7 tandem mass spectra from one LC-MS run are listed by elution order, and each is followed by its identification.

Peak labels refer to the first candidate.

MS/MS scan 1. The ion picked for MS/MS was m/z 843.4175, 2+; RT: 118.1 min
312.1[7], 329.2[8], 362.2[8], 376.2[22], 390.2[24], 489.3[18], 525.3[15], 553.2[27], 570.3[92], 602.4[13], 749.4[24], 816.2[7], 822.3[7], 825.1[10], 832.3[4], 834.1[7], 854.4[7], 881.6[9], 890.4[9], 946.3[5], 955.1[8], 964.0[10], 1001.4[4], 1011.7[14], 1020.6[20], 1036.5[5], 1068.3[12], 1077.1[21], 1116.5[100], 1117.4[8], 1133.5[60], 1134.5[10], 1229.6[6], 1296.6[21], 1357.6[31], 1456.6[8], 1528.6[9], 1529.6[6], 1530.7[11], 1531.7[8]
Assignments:
312.1	y(3)-NH3
329.2	y(3)
362.2	a(1)
390.2	b(1)
525.3	a(2)
553.2	b(2)
570.3	y(5)
832.3	y(7)
854.4	b(5)
1001.4	b(6)
1036.5	y(9)
1116.5	b(7)
1117.4	b(7) isotope
1133.5	y(10)
1134.5	y(10) isotope
1229.6	b(8)
1296.6	y(11)
1357.6	b(9)
Ranking: {"[+229.1629]-C[+57.0215]YPGFFDLQPGR": "99%"}
Molecular formula: C75[13C]4H113N18[15N]O20S
Monoisotopic mass: 1684.8235 Da
Neutral mass: 1684.820 Da
Order taken from the database: G4-F5, P10-R12

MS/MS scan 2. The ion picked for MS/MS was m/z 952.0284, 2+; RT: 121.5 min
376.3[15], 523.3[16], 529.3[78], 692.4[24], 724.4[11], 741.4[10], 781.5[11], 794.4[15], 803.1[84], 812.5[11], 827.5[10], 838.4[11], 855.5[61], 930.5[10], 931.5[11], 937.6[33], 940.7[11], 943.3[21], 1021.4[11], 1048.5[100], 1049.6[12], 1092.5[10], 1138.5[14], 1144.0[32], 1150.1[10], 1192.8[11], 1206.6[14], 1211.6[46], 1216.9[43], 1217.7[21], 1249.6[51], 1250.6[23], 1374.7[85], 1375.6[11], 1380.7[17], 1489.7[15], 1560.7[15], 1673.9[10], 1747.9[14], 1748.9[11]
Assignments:
376.3	y(1)
523.3	y(2)
529.3	b(3)
692.4	b(4)
724.4	y(4)
827.5	a(5)
838.4	y(5)
855.5	b(5)
1048.5	y(7)
1049.6	y(7) isotope
1211.6	y(8)
1249.6	b(9)-NH3
1250.6	b(9)-NH3 isotope
1374.7	y(9)
1375.6	y(9) isotope
1380.7	b(10)
1489.7	y(10)
1560.7	y(11)
Ranking: {"[+229.1629]-LADYYPINSNFK[+229.1629]": "90%"}
Molecular formula: C84[13C]8H137N17[15N]2O24
Monoisotopic mass: 1902.0293 Da
Neutral mass: 1902.042 Da
Order taken from the database: P6-I7, S9-N10

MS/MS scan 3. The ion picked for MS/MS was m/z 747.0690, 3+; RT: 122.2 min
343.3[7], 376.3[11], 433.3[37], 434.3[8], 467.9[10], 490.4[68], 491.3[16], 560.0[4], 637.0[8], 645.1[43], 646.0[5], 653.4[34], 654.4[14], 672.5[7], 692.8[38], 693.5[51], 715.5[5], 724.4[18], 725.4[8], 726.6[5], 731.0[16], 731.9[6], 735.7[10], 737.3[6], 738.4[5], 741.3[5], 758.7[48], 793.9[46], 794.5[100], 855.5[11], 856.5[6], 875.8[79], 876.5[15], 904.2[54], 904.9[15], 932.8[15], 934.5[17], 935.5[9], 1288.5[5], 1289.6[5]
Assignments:
343.3	b(1)
376.3	y(1)
433.3	y(2)
434.3	y(2) isotope
490.4	y(3)
491.3	y(3) isotope
653.4	y(4)
654.4	y(4) isotope
692.8	b(10)++
724.4	y(5)
725.4	y(5) isotope
741.3	prec-H2O+++
758.7	b(11)++
793.9	b(12)++
855.5	y(6)
856.5	y(6) isotope
875.8	b(13)++
904.2	b(14)++
932.8	b(15)++
Ranking: {"[+229.1629]-LPQQFQGDQLMAYGGK[+229.1629]": "90%"}
Molecular formula: C95[13C]8H161N23[15N]2O28S
Monoisotopic mass: 2238.1873 Da
Neutral mass: 2238.185 Da
Order taken from the database: P2-L10

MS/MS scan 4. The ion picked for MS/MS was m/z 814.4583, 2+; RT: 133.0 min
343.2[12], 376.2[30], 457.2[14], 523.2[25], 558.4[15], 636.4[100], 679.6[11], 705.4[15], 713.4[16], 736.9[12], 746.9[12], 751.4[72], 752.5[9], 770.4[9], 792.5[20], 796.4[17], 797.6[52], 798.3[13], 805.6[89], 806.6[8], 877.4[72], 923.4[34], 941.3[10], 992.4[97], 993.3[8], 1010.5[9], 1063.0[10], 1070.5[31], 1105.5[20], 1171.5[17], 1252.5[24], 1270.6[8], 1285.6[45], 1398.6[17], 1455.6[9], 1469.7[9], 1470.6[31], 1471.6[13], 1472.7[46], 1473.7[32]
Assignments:
343.2	b(1)
376.2	y(1)
457.2	b(2)
523.2	y(2)
558.4	b(3)
636.4	y(3)
705.4	b(4)
751.4	y(4)
752.5	y(4) isotope
805.6	prec-H2O++
877.4	b(6)
923.4	y(6)
992.4	b(7)
993.3	b(7) isotope
1070.5	y(7)
1105.5	b(8)
1171.5	y(8)
1252.5	b(9)
1285.6	y(9)
Ranking: {"[+229.1629]-LNTFGDDIFK[+229.1629]": "99%"}
Molecular formula: C70[13C]8H120N14[15N]2O21
Monoisotopic mass: 1626.9023 Da
Neutral mass: 1626.902 Da
Order taken from the database: G5-D6

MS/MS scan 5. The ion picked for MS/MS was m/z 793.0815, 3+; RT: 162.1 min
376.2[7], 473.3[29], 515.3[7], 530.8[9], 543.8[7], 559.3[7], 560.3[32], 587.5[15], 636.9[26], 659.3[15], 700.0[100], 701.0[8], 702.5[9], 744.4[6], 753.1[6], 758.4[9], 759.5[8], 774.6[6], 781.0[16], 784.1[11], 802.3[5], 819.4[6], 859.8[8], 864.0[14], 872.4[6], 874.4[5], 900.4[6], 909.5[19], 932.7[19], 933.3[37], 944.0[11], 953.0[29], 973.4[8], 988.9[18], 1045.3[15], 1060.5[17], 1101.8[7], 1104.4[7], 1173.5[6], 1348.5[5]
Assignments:
376.2	y(1)
473.3	y(2)
515.3	y(7)++
530.8	b(7)++
543.8	y(8)++
559.3	b(8)++
560.3	y(3)
587.5	y(9)++
659.3	y(4) or y(11)++
819.4	y(5)
859.8	b(14)++
900.4	b(15)-H2O++
909.5	b(15)++
932.7	y(6)
933.3	y(15)++
944.0	b(16)-H2O++
953.0	b(16)++
1060.5	b(7)
1173.5	y(9)
1348.5	b(11)
Ranking: {"[+229.1629]-APDVFDWGSSGPLC[+57.0215]VSPK[+229.1629]": "99%"}
Molecular formula: C102[13C]8H167N23[15N]2O31S
Monoisotopic mass: 2376.2190 Da
Neutral mass: 2376.223 Da
Order taken from the database: A1-D3, V4-W7

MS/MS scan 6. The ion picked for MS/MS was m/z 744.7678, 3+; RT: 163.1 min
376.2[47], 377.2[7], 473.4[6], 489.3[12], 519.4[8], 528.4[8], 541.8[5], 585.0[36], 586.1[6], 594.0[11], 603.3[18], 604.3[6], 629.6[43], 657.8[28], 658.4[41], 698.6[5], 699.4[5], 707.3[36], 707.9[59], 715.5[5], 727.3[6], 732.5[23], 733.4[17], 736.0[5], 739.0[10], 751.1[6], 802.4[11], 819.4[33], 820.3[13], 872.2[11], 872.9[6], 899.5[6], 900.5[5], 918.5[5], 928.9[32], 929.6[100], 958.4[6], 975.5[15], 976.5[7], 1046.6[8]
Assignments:
376.2	y(1)
377.2	y(1) isotope
489.3	y(2)
528.4	b(8)-H2O++
585.0	b(9)-H2O++
594.0	b(9)++
603.3	y(3)
604.3	y(3) isotope
629.6	b(10)++
657.8	b(11)++
658.4	b(4)
707.3	b(12)++
715.5	y(4)-NH3
732.5	y(4)
739.0	prec-H2O+++
802.4	y(5)-NH3
819.4	y(5)
820.3	y(5) isotope
899.5	b(6)
918.5	y(6)
928.9	b(16)++
975.5	y(7)
976.5	y(7) isotope
1046.6	y(8)
Ranking: {"[+229.1629]-TVLDLQSSLAGVSENLK[+229.1629]": "99%"}
Molecular formula: C92[13C]8H172N22[15N]2O32
Monoisotopic mass: 2231.2779 Da
Neutral mass: 2231.282 Da
Order taken from the database: T1-D4, L5-Q6, S7-L9

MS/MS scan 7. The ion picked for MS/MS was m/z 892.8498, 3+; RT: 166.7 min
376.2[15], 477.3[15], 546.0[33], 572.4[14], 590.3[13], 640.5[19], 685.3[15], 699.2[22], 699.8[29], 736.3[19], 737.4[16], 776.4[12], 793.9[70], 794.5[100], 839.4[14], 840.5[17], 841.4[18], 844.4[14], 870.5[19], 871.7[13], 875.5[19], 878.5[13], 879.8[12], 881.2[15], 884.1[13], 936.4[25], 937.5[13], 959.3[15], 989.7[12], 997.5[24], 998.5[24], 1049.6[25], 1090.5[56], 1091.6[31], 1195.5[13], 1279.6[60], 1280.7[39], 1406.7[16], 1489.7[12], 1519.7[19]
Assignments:
546.0	b(8)++
640.5	y(11)++
685.3	y(18)+++
699.8	b(11)++
736.3	y(13)-H2O++
776.4	b(13)++
793.9	y(14)++
840.5	b(14)++
844.4	y(15)++
989.7	b(7)
997.5	y(8)
1090.5	b(8)
1091.6	b(8) isotope
1195.5	b(20)++
1279.6	y(11)
1280.7	y(11) isotope
1489.7	y(13)
Ranking: {"[+229.1629]-LPLALHDTPPIPGQPEEIQLLR": "90%"}
Molecular formula: C120[13C]4H203N30[15N]O34
Monoisotopic mass: 2675.5213 Da
Neutral mass: 2675.528 Da
Order taken from the database: L1-A4, L5-D7, P10-I11, P12-G13, P15-L20, L21-R22

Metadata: Sample: Homo sapiens. Digestion of the proteins employed trypsin. Setup: Orbitrap Fusion, CID. The fragment scans are low resolution (about ±0.5 m/z).